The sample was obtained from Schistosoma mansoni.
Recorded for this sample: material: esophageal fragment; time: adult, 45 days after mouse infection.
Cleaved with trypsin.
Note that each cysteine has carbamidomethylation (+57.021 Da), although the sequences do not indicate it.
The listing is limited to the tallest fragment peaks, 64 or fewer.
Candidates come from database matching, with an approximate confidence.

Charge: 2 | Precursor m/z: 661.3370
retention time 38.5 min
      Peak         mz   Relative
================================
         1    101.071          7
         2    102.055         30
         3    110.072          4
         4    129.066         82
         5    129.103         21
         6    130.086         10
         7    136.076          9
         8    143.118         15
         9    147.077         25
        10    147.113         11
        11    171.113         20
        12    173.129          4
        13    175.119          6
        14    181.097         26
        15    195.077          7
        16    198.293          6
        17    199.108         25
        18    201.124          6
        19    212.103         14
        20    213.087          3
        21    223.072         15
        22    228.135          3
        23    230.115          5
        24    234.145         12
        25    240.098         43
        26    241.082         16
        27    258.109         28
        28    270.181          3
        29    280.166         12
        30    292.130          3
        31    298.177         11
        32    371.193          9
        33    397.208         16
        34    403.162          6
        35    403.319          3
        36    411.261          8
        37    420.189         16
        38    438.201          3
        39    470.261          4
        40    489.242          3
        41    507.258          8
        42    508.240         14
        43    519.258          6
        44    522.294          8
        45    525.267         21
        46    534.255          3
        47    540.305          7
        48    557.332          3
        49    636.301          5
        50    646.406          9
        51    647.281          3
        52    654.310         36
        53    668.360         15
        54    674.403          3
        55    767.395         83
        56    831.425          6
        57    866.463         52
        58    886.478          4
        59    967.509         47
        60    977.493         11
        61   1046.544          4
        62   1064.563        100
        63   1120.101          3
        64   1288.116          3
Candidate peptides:
  EQPTVLEQYSK, 99%
Modified residues: none | Theoretical neutral mass: 1320.6561 Da | Explained intensity: 73% | Bonds covered: 9 of 10 | Protein match: 2-oxoglutarate dehydrogenase complex component E1 (A0A3Q0KF78) | Protein's organism: Schistosoma mansoni | Neutral mass: 1320.659 Da | Order not fixed by the main ion series: E1-Q2
Annotation: 1064.563 (y9); 767.395 (y6); 866.463 (y7); 967.509 (y8); 240.098 (b2-H2O); 654.310 (y5); 102.055 (a1); 258.109 (b2); 181.097 (int(PT-H2O)); 199.108 (int(PT)); 129.103 (y1-H2O); 525.267 (y4); 171.113 (int(PT-CO)); 241.082 (b2-NH3); 397.208 (y3); 668.360 (b6); 508.240 (y4-NH3); 280.166 (int(PTV-H2O)); 234.145 (y2); 298.177 (int(PTV)); 147.113 (y1); 130.086 (y1-NH3); 371.193 (int(LEQ)); 136.076 (imm Y); 507.258 (y4-H2O); 411.261 (int(PTVL)); 540.305 (int(PTVLE)); 101.071 (imm Q); 201.124 (int(TV)); 636.301 (y5-H2O); 230.115 (a2); 173.129 (int(TV-CO)); 1046.544 (y9-H2O); 470.261 (int(VLEQ)); 292.130 (int(QY)); 438.201 (b4-H2O); 534.255 (int(LEQY))